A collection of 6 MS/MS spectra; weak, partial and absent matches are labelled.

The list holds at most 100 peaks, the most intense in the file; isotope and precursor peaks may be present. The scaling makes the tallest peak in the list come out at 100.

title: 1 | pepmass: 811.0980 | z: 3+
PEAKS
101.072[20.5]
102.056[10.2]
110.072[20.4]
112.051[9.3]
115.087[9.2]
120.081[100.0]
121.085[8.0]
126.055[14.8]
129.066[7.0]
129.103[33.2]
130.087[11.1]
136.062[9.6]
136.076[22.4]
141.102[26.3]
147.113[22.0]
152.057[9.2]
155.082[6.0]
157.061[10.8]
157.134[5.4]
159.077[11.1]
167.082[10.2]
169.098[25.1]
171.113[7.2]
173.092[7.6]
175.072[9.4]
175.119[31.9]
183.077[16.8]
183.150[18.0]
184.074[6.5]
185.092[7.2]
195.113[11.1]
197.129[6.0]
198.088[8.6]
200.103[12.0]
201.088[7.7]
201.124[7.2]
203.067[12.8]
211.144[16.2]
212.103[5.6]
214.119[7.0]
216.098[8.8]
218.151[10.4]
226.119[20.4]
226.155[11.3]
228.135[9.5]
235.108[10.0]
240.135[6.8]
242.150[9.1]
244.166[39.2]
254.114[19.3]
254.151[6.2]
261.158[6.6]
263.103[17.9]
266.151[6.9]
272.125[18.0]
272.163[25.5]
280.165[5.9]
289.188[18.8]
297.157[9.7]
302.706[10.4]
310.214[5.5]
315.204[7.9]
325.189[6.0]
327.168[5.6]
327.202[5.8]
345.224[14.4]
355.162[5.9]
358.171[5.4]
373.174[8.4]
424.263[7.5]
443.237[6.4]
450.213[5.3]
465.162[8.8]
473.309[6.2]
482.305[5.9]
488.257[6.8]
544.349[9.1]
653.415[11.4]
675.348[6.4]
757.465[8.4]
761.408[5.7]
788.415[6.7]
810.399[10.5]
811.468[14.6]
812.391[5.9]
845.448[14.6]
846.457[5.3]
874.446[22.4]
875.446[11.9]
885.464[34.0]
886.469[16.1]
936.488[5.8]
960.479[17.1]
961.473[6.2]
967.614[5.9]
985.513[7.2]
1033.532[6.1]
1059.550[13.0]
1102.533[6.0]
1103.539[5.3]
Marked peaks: 147.113 y1+ +K, 218.151 y2+ +A, 289.188 y3+ +A, 473.309 y5+ +AI, 544.349 y6+ +A, 757.465 y8+ +NV, 159.077 b2+ +TG, 272.163 b3+ +L, 129.103 y1-H2O+, 130.087 y1-NH3+, 201.124 y2-NH3+, 254.151 b3-H2O+, 244.166 a3+, 101.072 Q immonium
Candidates:
  TGLVNTAALQAQQS[+79.9663]PLNVAAIAAK picked at isotope +1 (0.85)
Calculated monoisotopic mass: 2429.2679 Da
Order taken from the database: T1-G2, V4-L16, N17-V18, A20-I21

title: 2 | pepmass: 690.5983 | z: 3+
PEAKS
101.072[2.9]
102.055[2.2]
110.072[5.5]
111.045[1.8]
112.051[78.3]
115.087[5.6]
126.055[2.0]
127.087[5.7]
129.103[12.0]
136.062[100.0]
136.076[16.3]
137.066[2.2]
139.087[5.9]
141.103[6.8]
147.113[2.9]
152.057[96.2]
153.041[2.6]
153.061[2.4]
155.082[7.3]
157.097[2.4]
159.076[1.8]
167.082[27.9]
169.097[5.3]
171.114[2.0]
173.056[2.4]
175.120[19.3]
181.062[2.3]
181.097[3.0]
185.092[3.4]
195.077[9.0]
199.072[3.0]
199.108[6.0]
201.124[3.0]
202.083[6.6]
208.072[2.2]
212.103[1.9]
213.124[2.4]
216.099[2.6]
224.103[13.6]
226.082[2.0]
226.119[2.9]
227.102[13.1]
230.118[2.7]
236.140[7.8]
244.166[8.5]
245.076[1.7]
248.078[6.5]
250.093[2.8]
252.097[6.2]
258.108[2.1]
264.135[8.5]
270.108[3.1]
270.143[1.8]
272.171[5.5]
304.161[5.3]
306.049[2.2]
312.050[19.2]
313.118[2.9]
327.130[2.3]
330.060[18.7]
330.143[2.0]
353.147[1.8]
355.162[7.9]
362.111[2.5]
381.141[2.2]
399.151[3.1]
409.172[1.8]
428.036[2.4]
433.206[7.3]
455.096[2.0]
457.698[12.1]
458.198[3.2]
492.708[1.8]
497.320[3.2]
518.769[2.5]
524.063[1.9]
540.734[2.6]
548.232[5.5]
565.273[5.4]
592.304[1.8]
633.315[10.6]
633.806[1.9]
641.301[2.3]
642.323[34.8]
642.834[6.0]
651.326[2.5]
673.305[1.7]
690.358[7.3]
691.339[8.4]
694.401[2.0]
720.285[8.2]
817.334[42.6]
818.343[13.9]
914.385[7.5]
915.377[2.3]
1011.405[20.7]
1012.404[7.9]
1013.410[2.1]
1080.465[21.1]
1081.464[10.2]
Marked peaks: 175.120 y1+ +R, 304.161 y2+ +E, 433.206 y3+ +E, 548.232 y4+ +D, 720.285 y6+ +GD, 817.334 y7+ +P, 409.172 y7++, 914.385 y8+ +P, 457.698 y8++, 173.056 b2+ +DG, 270.108 b3+ +P, 399.151 b4+ +E, 1080.465 y10-H3PO4+, 540.734 y10-H3PO4++, 252.097 b3-H2O+, 381.141 b4-H2O+, 101.072 Q immonium, 102.055 E immonium, 136.076 Y immonium, 458.198 y8++ M+1, 818.343 y7+ M+1, 1081.464 y10-H3PO4+ M+1
Candidates:
  DGPEQSNYPS[+79.9663]PPGDDEER picked at isotope +1 (0.95)
Calculated monoisotopic mass: 2067.7695 Da
Order taken from the database: D1-G2, Q5-S10, G13-D14

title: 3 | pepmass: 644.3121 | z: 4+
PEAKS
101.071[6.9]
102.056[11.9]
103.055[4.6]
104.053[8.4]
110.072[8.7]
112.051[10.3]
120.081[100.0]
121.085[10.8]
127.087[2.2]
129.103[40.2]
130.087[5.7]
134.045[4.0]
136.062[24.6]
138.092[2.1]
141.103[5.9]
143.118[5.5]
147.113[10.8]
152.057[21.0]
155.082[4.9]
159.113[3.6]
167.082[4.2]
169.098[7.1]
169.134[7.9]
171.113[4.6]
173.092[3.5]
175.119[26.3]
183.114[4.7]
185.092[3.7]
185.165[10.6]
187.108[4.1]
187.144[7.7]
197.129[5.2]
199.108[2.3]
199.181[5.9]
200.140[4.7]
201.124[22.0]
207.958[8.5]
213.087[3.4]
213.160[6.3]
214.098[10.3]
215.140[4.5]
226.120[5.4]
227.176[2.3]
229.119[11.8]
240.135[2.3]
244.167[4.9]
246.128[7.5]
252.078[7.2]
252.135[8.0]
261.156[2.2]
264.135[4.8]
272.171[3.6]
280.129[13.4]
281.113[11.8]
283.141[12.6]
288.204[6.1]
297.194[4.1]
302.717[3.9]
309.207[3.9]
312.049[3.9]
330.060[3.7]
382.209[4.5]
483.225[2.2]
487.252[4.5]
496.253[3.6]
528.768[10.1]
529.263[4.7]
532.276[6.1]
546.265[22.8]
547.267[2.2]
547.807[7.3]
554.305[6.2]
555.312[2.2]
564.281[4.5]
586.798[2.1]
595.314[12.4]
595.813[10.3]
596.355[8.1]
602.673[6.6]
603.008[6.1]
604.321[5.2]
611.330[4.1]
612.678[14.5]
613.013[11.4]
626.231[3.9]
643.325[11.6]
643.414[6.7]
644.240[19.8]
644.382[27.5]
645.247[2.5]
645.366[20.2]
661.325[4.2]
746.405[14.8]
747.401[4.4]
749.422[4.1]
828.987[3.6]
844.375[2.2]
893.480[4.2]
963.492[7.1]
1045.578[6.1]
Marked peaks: 147.113 y1+ +K, 138.092 y3+++ +KH, 596.355 y5+ +PS, 229.119 b2+ +VE, 129.103 y1-H2O+, 130.087 y1-NH3+, 201.124 a2+, 101.071 Q immonium, 102.056 E immonium, 110.072 H immonium
Candidates:
  VEPGQVNSESVIVANGDTT[+79.9663]PSKHK picked at isotope +1 (0.30)
  VEPGQVNSESVIVANGDT[+79.9663]TPSKHK picked at isotope +1 (0.15)

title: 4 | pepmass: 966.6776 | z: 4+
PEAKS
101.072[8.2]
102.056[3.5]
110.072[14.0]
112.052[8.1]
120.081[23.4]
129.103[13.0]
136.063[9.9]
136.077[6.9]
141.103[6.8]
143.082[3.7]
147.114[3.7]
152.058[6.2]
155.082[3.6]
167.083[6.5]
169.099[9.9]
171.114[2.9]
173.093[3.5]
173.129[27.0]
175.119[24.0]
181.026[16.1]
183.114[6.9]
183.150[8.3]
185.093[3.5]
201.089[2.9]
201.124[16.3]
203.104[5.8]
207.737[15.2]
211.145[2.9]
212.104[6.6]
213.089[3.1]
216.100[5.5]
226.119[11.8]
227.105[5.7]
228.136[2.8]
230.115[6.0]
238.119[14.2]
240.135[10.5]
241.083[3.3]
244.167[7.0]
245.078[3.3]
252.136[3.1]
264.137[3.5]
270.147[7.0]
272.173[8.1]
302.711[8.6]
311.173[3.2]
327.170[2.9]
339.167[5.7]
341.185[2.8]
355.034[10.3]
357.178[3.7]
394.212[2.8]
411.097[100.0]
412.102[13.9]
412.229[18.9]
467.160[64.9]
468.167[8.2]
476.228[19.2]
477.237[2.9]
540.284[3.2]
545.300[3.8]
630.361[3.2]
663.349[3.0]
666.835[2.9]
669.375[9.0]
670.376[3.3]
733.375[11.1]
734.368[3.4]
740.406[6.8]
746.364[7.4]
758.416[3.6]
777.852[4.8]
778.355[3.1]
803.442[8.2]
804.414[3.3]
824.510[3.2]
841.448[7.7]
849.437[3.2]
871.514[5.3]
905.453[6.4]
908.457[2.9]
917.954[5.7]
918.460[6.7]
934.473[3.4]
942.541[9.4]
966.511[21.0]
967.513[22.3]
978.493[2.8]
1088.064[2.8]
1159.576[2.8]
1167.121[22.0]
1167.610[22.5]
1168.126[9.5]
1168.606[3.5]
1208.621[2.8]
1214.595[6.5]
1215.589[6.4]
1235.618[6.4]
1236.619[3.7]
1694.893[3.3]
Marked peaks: 175.119 y1+ +R, 476.228 y4+ +PGM[+15.9949], 733.375 y7+ +GSI, 804.414 y8+ +A, 905.453 y9+ +T, 201.124 b2+ +SI, 545.300 b6+, 412.229 y4-CH4SO+, 740.406 y8-CH4SO+, 1168.606 y13-CH4SO+, 1214.595 y13-H2O+, 183.114 b2-H2O+, 270.147 b3-H2O+, 357.178 b4-H2O+, 849.437 b9-H2O+, 173.129 a2+, 212.104 int(TAG-H2O), 216.100 int(AGS), 230.115 int(TAG), 101.072 Q immonium, 102.056 E immonium, 110.072 H immonium, 120.081 F immonium, 1215.589 y13-H2O+ M+1
Candidates:
  SISSLGNAHQPNFDDEDAAS[+79.9663]VSGHNNGGVTAGSIPGM[+15.9949]R picked at isotope +1 (0.20)
  SISSLGNAHQPNFDDEDAASVS[+79.9663]GHNNGGVTAGSIPGM[+15.9949]R picked at isotope +1 (0.15)
  SIS[+79.9663]SLGNAHQPNFDDEDAASVSGHNNGGVTAGSIPGM[+15.9949]R picked at isotope +1 (0.05)

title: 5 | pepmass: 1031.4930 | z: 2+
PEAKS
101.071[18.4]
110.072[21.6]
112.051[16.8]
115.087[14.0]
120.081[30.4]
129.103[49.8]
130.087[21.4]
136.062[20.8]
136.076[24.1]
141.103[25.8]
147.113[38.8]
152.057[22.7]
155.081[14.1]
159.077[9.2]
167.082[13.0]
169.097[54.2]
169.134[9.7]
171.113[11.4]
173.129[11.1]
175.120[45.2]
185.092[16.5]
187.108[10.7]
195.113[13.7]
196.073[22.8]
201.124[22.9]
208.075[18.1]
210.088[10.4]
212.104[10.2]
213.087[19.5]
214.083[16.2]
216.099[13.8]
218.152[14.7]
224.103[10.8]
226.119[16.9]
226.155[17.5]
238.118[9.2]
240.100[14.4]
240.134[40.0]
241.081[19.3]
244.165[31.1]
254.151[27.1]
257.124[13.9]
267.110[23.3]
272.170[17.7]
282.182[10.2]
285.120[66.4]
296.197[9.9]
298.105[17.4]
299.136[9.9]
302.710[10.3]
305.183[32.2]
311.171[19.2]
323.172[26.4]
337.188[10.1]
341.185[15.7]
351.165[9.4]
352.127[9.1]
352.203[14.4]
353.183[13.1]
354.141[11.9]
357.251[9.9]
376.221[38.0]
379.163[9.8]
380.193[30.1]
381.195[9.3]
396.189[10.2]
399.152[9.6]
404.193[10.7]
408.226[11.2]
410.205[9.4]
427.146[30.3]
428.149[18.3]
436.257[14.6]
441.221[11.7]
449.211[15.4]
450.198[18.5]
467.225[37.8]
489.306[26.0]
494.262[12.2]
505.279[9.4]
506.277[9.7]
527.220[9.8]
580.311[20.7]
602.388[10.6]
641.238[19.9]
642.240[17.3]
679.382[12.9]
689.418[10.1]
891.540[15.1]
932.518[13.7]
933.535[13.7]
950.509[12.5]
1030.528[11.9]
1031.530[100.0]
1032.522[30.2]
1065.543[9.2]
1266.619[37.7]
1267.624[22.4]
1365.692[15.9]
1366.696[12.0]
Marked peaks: 147.113 y1+ +K, 218.152 y2+ +A, 305.183 y3+ +S, 376.221 y4+ +A, 489.306 y5+ +L, 602.388 y6+ +L, 689.418 y7+ +S, 950.509 y10+ +SSS, 1065.543 y11+ +D, 1266.619 y13+ +SN, 1365.692 y14+ +V, 129.103 y1-H2O+, 130.087 y1-NH3+, 201.124 y2-NH3+, 932.518 y10-H2O+, 214.083 b3-H2O+, 285.120 b4-H2O+, 352.127 int(ALS[+79.9663]), 1267.624 y13+ M+1, 1366.696 y14+ M+1
Candidates:
  GSSALS[+79.9663]LVSNDSSSSLLASAK picked at isotope +1 (0.55)
  GSS[+79.9663]ALSLVSNDSSSSLLASAK picked at isotope +1 (0.35)

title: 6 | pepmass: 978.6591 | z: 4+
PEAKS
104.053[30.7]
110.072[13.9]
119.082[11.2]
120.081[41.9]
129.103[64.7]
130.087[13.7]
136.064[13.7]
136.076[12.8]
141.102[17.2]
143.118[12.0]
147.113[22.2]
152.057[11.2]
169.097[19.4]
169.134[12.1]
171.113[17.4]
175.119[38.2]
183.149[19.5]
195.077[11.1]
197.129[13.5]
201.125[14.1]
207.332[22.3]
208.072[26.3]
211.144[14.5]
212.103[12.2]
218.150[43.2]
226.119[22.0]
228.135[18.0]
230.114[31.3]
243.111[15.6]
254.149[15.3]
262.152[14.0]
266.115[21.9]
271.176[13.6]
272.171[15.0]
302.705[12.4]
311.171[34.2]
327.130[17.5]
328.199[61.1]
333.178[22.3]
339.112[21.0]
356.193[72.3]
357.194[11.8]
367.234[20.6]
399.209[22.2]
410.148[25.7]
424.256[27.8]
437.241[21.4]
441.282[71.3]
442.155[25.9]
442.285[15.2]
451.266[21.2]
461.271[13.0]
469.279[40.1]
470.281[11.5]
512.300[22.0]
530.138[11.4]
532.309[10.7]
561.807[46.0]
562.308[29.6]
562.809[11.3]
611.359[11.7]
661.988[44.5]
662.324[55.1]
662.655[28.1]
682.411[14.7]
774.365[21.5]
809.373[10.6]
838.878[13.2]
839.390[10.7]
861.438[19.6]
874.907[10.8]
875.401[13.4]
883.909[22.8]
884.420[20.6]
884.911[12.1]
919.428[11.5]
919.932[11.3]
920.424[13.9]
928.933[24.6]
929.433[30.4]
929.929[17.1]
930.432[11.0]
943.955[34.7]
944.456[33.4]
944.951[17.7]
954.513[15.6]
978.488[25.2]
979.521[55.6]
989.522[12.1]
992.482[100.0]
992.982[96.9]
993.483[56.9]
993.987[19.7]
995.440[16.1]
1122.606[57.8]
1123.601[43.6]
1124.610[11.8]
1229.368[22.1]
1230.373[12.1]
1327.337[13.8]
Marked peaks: 147.113 y1+ +K, 218.150 y2+ +A, 333.178 y3+ +D, 461.271 y4+ +K, 532.309 y5+ +A, 861.438 y8+ +AEE, 989.522 y9+ +K, 774.365 y15++, 838.878 y16++ +E, 943.955 y18++ +PL, 992.482 y19++ +P, 661.988 y19+++, 171.113 b2+ +LG, 228.135 b3+ +G, 356.193 b5+ +AG, 469.279 b6+ +L, 129.103 y1-H2O+, 130.087 y1-NH3+, 201.125 y2-NH3+, 451.266 b6-H2O+, 143.118 a2+, 328.199 a5+, 441.282 a6+, 212.103 int(PGG), 243.111 int(GGAG), 327.130 int(PGGD), 437.241 int(PPLE), 442.155 int(PGGDD), 104.053 M immonium, 357.194 b5+ M+1, 442.285 a6+ M+1, 470.281 b6+ M+1, 662.324 y19+++ M+1, 662.655 y19+++ M+2, 944.456 y18++ M+1, 944.951 y18++ M+2, 992.982 y19++ M+1, 993.483 y19++ M+2, 993.987 y19++ M+3
Candidates:
  LGGAGLPGGDDEEDS[+79.9663]DDDMPPLEGEGEADKAEEAKDAK picked at isotope +2 (0.90)
Calculated monoisotopic mass: 3908.5943 Da
Order taken from the database: L1-G2, A4-G5, P7-M19, P21-L22, G24-D29, A31-E33

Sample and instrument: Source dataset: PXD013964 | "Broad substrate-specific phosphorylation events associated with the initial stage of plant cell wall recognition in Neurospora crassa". Organism(s): Neurospora crassa. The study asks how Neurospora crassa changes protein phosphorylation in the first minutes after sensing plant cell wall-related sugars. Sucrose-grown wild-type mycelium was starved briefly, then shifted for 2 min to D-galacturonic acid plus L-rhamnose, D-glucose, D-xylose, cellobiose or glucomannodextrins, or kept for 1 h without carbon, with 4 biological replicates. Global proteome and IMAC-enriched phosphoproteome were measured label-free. Peptides were produced with trypsin as the protease. Analysis was carried out on Q Exactive.